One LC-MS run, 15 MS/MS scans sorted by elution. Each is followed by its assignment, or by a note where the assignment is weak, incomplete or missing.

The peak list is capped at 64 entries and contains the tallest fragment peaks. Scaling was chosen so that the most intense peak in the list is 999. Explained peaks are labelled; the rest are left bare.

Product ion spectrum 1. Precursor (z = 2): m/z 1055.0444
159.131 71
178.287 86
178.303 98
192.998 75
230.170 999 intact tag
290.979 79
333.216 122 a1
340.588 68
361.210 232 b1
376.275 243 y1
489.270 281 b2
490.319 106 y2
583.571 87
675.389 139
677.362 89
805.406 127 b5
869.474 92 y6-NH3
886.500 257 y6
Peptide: (tmt)-MQSTQTTNTPNNANK(tmt) selected as M+1 (prob. 0.99)
Formula: C80[13C]8H148N24[15N]2O31S
Source protein: Terminal nucleotidyltransferase 4B (Tent4b, Q68ED3)
Order taken from the database: S3-Q5, T6-T9, P10-A13

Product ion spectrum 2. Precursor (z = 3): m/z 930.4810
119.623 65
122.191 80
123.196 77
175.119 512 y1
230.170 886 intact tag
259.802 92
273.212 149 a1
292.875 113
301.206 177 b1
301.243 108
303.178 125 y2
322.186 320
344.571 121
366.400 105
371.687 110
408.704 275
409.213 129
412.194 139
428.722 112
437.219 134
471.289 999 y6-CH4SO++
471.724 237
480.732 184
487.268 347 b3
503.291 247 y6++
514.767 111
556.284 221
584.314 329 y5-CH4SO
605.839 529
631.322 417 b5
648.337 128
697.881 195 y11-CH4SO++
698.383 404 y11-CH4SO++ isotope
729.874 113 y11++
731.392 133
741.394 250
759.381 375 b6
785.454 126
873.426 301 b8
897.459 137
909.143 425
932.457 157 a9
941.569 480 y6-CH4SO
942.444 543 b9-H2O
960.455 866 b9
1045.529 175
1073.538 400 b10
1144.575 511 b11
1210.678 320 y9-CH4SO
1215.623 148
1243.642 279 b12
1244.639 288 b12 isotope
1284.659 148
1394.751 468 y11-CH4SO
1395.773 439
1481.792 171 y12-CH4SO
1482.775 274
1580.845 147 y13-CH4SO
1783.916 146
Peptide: (tmt)-AGEGSQGGSLAVSPSPGDK(tmt)PM(ox)TQR selected as M+1 (prob. 0.85); (tmt)-AGEGSQGGSLAVSPSP(ox)GDK(tmt)PMTQR selected as M+1 (prob. 0.10)
Positional isomers that this scan does not fully resolve.
Formula: C110[13C]8H196N32[15N]2O41S
Source protein: Membrane protein FAM174A (Fam174a, Q9D3L0)
Order taken from the database: G2-E3, G4-S5, P14-D18, K19-T22

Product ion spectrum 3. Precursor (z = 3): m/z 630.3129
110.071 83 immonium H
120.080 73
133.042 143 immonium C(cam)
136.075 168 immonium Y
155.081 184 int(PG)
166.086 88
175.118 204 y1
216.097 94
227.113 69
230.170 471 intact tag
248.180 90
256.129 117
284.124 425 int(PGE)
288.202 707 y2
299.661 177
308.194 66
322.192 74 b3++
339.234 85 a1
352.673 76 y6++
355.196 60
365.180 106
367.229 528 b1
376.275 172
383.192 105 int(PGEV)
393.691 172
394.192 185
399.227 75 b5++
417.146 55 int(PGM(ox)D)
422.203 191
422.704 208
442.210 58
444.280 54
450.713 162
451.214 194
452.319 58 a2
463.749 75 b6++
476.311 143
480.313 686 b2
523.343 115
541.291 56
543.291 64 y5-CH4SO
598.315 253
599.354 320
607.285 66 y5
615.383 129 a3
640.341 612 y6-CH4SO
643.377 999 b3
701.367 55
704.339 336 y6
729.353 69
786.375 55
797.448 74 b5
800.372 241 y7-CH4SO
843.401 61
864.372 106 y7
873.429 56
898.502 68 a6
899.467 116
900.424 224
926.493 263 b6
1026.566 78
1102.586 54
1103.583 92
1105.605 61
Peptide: (tmt)-HLYPGEVC(cam)PGM(ox)DIR (prob. 0.95); (tmt)-HLYPGEVC(cam)P(ox)GMDIR (prob. 0.05)
Positional isomers that this scan does not fully resolve.
Formula: C79[13C]4H130N21[15N]O24S2
Order taken from the database: P4-G5, G10-D12

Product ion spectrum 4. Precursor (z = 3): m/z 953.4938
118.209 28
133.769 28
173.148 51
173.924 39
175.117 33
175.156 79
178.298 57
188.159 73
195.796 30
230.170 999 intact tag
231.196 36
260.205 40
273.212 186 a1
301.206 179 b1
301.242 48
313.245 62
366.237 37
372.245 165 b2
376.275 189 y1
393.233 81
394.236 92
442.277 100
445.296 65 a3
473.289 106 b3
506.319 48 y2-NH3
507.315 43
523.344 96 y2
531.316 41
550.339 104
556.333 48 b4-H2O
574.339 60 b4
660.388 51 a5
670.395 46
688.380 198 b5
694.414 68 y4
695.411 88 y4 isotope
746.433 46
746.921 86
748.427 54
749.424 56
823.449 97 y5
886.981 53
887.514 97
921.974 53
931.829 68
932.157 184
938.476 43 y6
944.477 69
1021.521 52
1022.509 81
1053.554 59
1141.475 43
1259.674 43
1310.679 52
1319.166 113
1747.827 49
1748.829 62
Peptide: (tmt)-AATTNPSQGEDLK(tmt)M(ox)DEGNFK(tmt) selected as M+2 (prob. 0.90); (tmt)-AATTNP(ox)SQGEDLK(tmt)MDEGNFK(tmt) selected as M+2 (prob. 0.05)
Positional isomers that this scan does not fully resolve.
Formula: C113[13C]12H201N28[15N]3O42S
Source protein: Neural cell adhesion molecule 1 (Ncam1, P13595)
Order taken from the database: P6-M14, G17-N18

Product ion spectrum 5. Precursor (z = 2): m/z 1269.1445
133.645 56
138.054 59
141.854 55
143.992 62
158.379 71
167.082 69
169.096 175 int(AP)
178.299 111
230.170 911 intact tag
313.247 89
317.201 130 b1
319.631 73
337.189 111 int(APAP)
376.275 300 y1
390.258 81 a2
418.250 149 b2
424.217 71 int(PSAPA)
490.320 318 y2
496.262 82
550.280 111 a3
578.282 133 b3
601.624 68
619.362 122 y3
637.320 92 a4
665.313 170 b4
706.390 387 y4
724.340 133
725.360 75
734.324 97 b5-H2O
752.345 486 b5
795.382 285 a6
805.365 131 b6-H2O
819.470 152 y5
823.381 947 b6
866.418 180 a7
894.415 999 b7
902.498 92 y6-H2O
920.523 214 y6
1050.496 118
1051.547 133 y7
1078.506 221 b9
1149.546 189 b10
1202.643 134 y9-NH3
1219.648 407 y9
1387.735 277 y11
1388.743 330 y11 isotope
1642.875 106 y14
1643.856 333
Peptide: (tmt)-STC(cam)SSAAPSAPAPAMTISENK(tmt) selected as M+1 (prob. 0.99)
Formula: C100[13C]8H180N26[15N]2O37S2
Source protein: Cytospin-A (Specc1l, Q2KN98)
Order taken from the database: P8-S9, P11-A12, P13-A14

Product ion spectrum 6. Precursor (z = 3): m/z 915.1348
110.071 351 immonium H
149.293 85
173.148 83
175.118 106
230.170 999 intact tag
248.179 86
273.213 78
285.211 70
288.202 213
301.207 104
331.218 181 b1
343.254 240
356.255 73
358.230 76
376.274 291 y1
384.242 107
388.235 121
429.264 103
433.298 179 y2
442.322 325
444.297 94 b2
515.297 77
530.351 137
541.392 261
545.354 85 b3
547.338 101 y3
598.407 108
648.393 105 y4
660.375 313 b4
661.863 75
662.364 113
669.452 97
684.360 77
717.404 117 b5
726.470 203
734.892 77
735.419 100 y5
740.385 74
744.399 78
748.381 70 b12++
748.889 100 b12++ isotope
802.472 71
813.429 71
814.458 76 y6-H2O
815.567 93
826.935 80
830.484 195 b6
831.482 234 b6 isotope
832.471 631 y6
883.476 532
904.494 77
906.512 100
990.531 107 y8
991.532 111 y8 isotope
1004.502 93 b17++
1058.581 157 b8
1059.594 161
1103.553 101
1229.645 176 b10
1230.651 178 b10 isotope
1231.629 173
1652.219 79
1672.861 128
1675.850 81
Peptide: (tmt)-TLTDGLLDGNHEQESAPSTNGK(tmt) selected as M+1 (prob. 0.98)
Formula: C109[13C]8H190N30[15N]2O43
Source protein: Liprin-alpha 1 (Ppfia1, B8QI33)
Order taken from the database: L7-D8, G9-N10, H11-E12, Q13-E14, S15-A16

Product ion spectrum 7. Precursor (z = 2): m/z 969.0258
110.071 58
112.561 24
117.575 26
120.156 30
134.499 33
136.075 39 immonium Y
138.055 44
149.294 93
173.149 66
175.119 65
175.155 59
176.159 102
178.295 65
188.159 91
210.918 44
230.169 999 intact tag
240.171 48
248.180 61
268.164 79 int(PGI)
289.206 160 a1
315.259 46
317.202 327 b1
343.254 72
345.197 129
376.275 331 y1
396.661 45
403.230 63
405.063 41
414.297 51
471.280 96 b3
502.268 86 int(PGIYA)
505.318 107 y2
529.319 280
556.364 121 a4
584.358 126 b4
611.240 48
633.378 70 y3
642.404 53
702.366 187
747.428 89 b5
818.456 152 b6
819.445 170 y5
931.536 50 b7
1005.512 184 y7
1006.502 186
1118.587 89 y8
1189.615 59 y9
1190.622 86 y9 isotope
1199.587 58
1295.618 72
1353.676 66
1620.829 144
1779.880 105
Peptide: (tmt)-SPGIYALGEGEQEK(tmt) selected as M+1 (prob. 0.99)
Formula: C80[13C]8H140N18[15N]2O28
Source protein: Nuclear exosome regulator NRDE2 (Nrde2, Q80XC6)
Order taken from the database: P2-G3, G8-E9, G10-E11

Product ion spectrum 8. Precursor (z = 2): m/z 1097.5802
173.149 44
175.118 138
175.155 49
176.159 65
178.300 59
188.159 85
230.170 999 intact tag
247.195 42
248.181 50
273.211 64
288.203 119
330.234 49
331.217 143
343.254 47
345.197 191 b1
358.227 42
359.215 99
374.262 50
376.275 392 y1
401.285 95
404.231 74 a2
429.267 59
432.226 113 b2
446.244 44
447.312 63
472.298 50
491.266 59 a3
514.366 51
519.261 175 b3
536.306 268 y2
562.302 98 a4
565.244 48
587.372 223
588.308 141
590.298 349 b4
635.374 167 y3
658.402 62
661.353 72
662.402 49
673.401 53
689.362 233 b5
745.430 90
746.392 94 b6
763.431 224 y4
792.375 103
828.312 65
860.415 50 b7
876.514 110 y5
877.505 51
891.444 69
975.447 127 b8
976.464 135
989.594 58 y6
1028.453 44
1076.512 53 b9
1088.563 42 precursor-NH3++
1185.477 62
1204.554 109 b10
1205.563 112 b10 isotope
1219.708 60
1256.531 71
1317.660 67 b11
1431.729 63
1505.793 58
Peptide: (tmt)-DSSAVGNDTQLIQVC(cam)K(tmt) selected as M+1 (prob. 0.90); (tmt)-DSSAVGNDTQ(deam)LIQVC(cam)K(tmt) (prob. 0.05)
Deamidation and a 13C precursor both add about 1 Da.
Formula: C86[13C]8H159N23[15N]2O32S
Source protein: Telomerase-binding protein EST1A (Smg6, P61406)
Order taken from the database: none

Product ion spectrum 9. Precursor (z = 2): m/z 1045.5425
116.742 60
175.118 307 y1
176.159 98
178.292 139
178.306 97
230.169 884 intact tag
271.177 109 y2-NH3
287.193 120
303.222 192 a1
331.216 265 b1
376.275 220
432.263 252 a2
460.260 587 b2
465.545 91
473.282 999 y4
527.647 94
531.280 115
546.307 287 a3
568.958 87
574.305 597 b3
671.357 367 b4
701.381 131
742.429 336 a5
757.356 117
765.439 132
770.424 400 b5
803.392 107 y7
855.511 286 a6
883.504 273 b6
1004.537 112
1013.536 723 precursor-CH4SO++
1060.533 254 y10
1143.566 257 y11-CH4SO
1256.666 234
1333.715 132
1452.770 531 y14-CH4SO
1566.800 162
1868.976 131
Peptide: (tmt)-TENPVIM(ox)GLSSQN(deam)GQLR (prob. 0.90)
Formula: C84[13C]4H149N24[15N]O31S
Order taken from the database: G8-S10, S11-N13, G14-L16

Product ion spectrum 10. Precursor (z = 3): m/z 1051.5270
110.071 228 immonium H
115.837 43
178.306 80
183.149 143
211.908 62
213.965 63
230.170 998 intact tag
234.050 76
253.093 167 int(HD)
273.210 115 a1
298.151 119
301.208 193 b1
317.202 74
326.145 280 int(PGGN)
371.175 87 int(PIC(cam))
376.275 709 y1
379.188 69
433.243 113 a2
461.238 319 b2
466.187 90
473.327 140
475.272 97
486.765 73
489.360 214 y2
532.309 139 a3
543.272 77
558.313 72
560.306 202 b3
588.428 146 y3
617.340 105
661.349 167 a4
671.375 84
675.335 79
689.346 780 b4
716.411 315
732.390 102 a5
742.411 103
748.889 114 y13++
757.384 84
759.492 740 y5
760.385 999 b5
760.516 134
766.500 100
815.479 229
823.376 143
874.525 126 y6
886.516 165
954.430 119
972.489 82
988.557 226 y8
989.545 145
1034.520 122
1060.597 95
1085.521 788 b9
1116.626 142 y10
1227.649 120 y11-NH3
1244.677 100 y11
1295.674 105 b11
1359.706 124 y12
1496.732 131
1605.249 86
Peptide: (tmt)-AC(cam)VEAPGGNPIC(cam)SLHDQGAGGN(deam)GNVLK(tmt) selected as M+1 (prob. 0.90)
Formula: C126[13C]8H217N37[15N]2O44S2
Source protein: Phosphoribosylformylglycinamidine synthase (Pfas, Q5SUR0)
Order taken from the database: P6-N9, P10-I11, C12-L14, G18-A19, G23-N24

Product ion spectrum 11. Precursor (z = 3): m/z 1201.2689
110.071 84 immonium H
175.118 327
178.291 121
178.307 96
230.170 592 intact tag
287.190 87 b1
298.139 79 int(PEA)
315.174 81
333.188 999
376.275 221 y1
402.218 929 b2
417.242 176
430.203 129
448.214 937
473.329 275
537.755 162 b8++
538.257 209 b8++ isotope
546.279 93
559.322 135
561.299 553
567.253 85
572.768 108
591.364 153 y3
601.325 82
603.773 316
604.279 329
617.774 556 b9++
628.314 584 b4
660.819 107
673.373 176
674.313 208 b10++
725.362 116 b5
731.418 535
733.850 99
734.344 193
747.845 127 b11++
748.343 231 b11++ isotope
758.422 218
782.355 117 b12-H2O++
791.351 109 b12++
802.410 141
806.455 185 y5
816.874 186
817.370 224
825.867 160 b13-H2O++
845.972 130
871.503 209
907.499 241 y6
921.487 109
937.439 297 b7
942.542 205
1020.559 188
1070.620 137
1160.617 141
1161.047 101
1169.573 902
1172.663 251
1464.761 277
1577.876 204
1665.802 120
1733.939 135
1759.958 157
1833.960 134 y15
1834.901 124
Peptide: (tmt)-GDPEPPDHC(cam)LFSSVPEASTQSLLTSQSQK(tmt) selected as M+1 (prob. 0.99)
Formula: C149[13C]8H248N38[15N]2O54S
Source protein: Mediator of DNA damage checkpoint protein 1 (Mdc1, Q5PSV9)
Order taken from the database: P3-E4, P6-D7, S13-V14, P15-L23, S25-Q26, S27-Q28

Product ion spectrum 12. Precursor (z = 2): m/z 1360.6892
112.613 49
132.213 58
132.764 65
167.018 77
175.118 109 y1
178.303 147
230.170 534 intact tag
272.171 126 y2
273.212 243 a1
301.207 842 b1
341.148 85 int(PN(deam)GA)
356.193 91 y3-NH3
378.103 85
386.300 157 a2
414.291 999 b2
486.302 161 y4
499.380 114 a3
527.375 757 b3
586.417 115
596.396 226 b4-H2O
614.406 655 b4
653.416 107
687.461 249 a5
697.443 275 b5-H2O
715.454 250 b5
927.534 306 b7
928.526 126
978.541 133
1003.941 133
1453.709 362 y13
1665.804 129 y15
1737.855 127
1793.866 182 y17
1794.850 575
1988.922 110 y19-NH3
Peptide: (tmt)-ALLSTPN(deam)GAPDGTSTEISYEITPR (prob. 0.90)
Formula: C115[13C]4H191N28[15N]O43
Source protein: Bromodomain adjacent to zinc finger domain protein 2A (Baz2a, Q91YE5)
Order taken from the database: P6-N7, G8-A9, P10-D11, G12-E20, I21-T22

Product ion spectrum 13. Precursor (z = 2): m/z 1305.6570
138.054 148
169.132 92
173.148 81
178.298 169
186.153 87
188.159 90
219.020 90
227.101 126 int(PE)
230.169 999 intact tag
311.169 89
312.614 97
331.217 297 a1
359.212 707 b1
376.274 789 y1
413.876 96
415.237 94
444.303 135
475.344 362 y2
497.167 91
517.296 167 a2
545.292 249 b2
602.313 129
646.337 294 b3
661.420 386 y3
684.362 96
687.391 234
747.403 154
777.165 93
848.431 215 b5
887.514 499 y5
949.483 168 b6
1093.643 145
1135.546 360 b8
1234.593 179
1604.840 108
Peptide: (tmt)-EWTTTTGEVMNENPEWVK(tmt) selected as M+1 (prob. 0.98)
Formula: C110[13C]8H179N25[15N]2O37S
Source protein: Soluble calcium-activated nucleotidase 1 (Cant1, Q8VCF1)
Order taken from the database: G7-E8, V9-N13, P14-E15

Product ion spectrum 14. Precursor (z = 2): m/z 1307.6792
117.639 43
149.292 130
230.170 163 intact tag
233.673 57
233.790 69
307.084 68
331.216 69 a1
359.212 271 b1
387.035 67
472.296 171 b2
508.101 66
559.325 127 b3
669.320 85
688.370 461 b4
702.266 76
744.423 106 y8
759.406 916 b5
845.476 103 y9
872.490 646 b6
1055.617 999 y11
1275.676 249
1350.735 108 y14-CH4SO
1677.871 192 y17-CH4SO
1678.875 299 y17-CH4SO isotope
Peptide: (tmt)-ELSEALPETPM(ox)DPITGVGVVASR selected as M+1 (prob. 0.85); none of these (prob. 0.15)
Formula: C110[13C]4H190N27[15N]O39S
Source protein: Multivesicular body subunit 12B (Mvb12b, Q6KAU4)
Order taken from the database: P7-D12, P13-I14, G16-R23

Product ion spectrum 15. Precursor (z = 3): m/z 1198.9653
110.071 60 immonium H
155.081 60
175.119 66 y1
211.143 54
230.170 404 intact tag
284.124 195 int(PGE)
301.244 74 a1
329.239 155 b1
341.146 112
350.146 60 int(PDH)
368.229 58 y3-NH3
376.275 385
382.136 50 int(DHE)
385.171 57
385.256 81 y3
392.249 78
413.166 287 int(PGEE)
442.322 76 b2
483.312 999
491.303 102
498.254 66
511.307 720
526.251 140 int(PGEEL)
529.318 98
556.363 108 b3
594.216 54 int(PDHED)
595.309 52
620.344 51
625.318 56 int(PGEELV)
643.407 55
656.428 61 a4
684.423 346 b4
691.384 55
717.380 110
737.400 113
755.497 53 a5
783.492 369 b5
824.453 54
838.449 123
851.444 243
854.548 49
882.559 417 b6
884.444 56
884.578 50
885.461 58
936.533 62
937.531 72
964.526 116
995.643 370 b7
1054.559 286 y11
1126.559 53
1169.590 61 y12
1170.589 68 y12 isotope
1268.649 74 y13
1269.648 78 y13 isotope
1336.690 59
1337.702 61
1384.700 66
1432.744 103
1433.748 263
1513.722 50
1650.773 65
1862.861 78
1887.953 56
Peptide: (tmt)-VLNQVVLPGEELVLPDHEDVDGLGGAGEQPLR selected as M+1 (prob. 0.80); (tmt)-VLNQVVLPGEELVLPDHEDVDGLGGAGEQ(deam)PLR (prob. 0.10)
Deamidation and a 13C precursor both add about 1 Da.
Source protein: Exosome complex component RRP40 (Exosc3, Q7TQK4)

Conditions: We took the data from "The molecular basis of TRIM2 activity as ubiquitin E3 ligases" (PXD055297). The study's record names Homo sapiens and Mus musculus. Experimental condition: method: TMT isobaric labelling, high pH reversed-phase fractionation, nanoLC-MS/MS DDA; fraction: fraction 10. Protein digestion was performed with trypsin. Peptide fragmentation: HCD.